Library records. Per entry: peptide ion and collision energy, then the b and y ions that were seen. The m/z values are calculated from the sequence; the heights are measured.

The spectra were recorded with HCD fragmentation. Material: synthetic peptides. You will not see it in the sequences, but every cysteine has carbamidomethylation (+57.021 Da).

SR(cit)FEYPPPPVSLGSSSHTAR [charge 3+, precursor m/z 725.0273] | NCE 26
- 245.12/8 (b(2))
- 392.19/4 (b(3))
- 521.24/4 (b(4))
- 648.34/9 (y(13)++)
- 684.30/3 (b(5))
- 696.87/14 (y(14)++)
- 745.39/100 (y(15)++)
- 802.38/2 (y(8))
- 826.92/11 (y(16)++)
- 891.44/2 (y(17)++)
- 964.98/6 (y(18)++)
- 1295.67/1 (y(13))
- 1392.72/2 (y(14))

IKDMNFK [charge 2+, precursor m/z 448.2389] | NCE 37
- 147.11/35 (y(1))
- 242.19/5 (b(2))
- 294.18/50 (y(2))
- 357.21/3 (b(3))
- 391.70/13 (y(6)++)
- 408.22/31 (y(3))
- 539.26/40 (y(4))
- 654.29/100 (y(5))
- 782.39/44 (y(6))

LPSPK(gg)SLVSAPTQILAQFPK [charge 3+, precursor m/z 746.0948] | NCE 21
- 147.11/5 (y(1))
- 211.14/4 (b(2))
- 244.17/16 (y(2))
- 298.18/5 (b(3))
- 391.23/14 (y(3))
- 468.78/10 (b(8)++)
- 512.30/9 (b(9)++)
- 519.29/9 (y(4))
- 547.81/40 (b(10)++)
- 571.83/100 (y(10)++)
- 590.33/26 (y(5))
- 596.34/5 (b(11)++)
- 607.35/19 (y(11)++)
- 646.86/8 (b(12)++)
- 650.87/8 (y(12)++)
- 703.41/48 (y(6))
- 710.89/18 (b(13)++)
- 724.40/5 (b(6))
- 767.44/41 (b(14)++)
- 816.50/22 (y(7))
- 823.98/16 (b(15)++)
- 837.48/8 (b(7))
- 859.50/6 (b(16)++)
- 923.53/13 (b(17)++)
- 936.55/15 (b(8))
- 944.56/17 (y(8))
- 970.05/4 (y(17)++)
- 997.06/10 (b(18)++)
- 1023.58/11 (b(9))
- 1045.60/9 (y(9))
- 1094.62/61 (b(10))
- 1142.66/67 (y(10))
- 1300.73/8 (y(12))

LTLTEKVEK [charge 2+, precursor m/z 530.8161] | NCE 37
- 147.11/22 (y(1))
- 215.14/73 (b(2))
- 276.16/14 (y(2))
- 367.21/11 (y(6)++)
- 375.22/27 (y(3))
- 423.75/18 (y(7)++)
- 429.27/2 (b(4))
- 474.27/17 (y(8)++)
- 503.32/32 (y(4))
- 632.36/31 (y(5))
- 733.41/100 (y(6))
- 785.48/3 (b(7))
- 846.49/62 (y(7))
- 914.52/2 (b(8))
- 947.54/30 (y(8))